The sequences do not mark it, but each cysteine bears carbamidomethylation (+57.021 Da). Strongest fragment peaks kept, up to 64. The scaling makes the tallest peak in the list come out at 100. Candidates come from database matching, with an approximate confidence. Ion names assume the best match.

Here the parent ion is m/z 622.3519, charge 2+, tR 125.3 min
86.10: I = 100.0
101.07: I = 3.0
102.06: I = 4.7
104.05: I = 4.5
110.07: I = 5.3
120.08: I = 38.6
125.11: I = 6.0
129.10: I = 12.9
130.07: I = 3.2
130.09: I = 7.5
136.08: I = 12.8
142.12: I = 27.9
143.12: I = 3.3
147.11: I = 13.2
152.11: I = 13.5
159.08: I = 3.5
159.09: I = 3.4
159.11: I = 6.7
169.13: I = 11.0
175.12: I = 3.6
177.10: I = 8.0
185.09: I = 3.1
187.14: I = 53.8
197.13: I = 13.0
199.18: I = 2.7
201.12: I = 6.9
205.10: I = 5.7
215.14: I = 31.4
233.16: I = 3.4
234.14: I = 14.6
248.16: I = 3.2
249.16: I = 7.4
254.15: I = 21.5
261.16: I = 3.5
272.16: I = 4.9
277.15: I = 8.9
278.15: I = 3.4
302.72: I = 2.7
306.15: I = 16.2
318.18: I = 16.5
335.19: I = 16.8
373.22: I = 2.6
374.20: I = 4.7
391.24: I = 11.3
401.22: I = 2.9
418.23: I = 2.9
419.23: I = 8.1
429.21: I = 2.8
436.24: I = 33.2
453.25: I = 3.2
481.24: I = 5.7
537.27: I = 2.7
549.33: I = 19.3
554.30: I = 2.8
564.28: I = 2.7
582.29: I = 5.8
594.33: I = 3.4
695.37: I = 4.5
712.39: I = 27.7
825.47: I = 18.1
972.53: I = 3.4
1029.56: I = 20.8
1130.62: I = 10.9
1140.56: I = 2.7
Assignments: 147.11 y(1), 234.14 y(2), 335.19 y(3), 436.24 y(4), 549.33 y(5), 712.39 y(6), 825.47 y(7), 972.53 y(8), 1029.56 y(9), 1130.62 y(10), 215.14 b(2), 272.16 b(3), 419.23 b(4), 695.37 b(6), 129.10 y(1)-H2O, 130.09 y(1)-NH3, 418.23 y(4)-H2O, 197.13 b(2)-H2O, 254.15 b(3)-H2O, 401.22 b(4)-H2O, 187.14 a(2), 391.24 a(4), 159.08 internal-TG, 177.10 internal-GF-CO, 205.10 internal-GF, 233.16 internal-FL-CO, 249.16 internal-LY-CO, 261.16 internal-FL, 277.15 internal-LY, 306.15 internal-TGF, 318.18 internal-GFL, 481.24 internal-GFLY, 86.10 immonium L/I, 120.08 immonium F, 136.08 immonium Y
Sequence: LTGFLYITTSK [99%]
Mods: none
Error: +2.6 ppm
Intensity explained: 79%
Bond coverage: 10 of 10
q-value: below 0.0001
From protein: CUB_2 domain-containing protein (B0024.4, Q17420)
Position in protein: 107-117
Precursor neutral mass: 1242.689 Da

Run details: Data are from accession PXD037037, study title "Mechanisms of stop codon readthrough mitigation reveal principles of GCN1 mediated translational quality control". The study's record names Caenorhabditis elegans and Homo sapiens. Digest: trypsin. Run on Q Exactive HF, fragmented with HCD.